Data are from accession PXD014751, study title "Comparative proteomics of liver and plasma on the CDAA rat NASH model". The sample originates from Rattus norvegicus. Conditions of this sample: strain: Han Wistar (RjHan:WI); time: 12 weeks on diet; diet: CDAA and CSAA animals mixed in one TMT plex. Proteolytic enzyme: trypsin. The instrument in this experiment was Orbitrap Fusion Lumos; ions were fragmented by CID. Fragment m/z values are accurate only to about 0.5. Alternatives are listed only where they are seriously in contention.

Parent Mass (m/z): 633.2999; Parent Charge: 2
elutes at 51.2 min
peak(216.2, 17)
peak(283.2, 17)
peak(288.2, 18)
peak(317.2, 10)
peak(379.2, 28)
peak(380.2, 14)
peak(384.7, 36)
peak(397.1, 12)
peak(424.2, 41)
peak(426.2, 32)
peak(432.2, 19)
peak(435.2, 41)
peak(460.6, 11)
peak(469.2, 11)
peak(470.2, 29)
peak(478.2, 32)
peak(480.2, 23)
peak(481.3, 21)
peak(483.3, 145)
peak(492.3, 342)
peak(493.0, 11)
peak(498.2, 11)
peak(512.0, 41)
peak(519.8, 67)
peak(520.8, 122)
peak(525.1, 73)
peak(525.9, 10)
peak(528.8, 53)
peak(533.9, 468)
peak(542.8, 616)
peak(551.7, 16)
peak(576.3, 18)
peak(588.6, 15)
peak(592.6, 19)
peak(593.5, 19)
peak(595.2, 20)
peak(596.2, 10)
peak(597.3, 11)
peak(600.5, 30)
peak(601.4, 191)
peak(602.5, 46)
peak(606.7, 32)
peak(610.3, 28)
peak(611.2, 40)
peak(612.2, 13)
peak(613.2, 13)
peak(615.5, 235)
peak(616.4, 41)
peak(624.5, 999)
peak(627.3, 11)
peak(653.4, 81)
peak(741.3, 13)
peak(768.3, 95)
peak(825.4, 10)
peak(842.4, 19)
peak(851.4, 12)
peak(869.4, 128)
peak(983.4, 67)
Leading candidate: [+229.1629]-GHTQDTNTY
Confidence: high
Monoisotopic mass: 1264.5887 Da | Intensity explained: 68% | Bond coverage: 6 of 8 | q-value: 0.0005 | Neutral mass: 1264.585 Da | Stretches of unproven order: G1-H2, T3-Q4
Peaks accounted for: 379.2 [y3-H2O]; 384.7 [b5^2]; 424.2 [b2]; 435.2 [b6^2]; 480.2 [y4-H2O]; 483.3 [b7-H2O^2]; 492.3 [b7^2]; 533.9 [b8-H2O^2]; 542.8 [b8^2]; 595.2 [y5-H2O]; 624.5 [prec-H2O^2]; 653.4 [b4]; 768.3 [b5]; 869.4 [b6]; 983.4 [b7]